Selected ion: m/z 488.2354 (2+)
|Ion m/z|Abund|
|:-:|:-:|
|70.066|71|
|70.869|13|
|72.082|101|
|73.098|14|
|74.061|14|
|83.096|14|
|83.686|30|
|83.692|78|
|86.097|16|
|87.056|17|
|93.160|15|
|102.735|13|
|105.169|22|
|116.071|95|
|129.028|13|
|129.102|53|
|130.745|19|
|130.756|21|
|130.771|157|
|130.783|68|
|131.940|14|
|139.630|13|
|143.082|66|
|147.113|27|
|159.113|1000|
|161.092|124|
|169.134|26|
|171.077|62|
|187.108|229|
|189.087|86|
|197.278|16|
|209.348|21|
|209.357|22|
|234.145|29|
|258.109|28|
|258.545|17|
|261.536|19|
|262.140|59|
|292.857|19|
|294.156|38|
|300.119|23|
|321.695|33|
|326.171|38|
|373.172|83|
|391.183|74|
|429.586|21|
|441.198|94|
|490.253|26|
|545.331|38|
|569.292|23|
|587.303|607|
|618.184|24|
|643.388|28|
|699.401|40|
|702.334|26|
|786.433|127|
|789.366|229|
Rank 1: SVSDPVEDK (99%)
PTMs: none
Chemical formula: C40H66N10O18
Monoisotopic mass: 974.4557 Da
Protein: Biorientation of chromosomes in cell division protein 1-like 1 (BOD1L1, Q8NFC6)
Observed mass: 974.456 Da
Order not fixed by the main ion series: S1-V2
What each peak is: a2 at 159.113, y5 at 587.303, b2 at 187.108, y7 at 789.366, imm(V) at 72.082, DPVE internal at 441.198, y3-H2O at 373.172, y3 at 391.183, imm(P) at 70.066, y2 at 262.140, y1-H2O at 129.102, y5++ at 294.156, PVE internal at 326.171, y1 at 147.113, y4 at 490.253, y6 at 702.334, SDP internal at 300.119, y5-H2O at 569.292

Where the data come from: Taxonomy: Homo sapiens. Sample details: material: ovarian tumor tissue; clinical group: high-grade serous ovarian carcinoma; extract: MHC class I immunoprecipitated peptides (W6/32). No enzymatic digestion preceded the measurement of these peptides. Spectra were acquired on Q Exactive HF.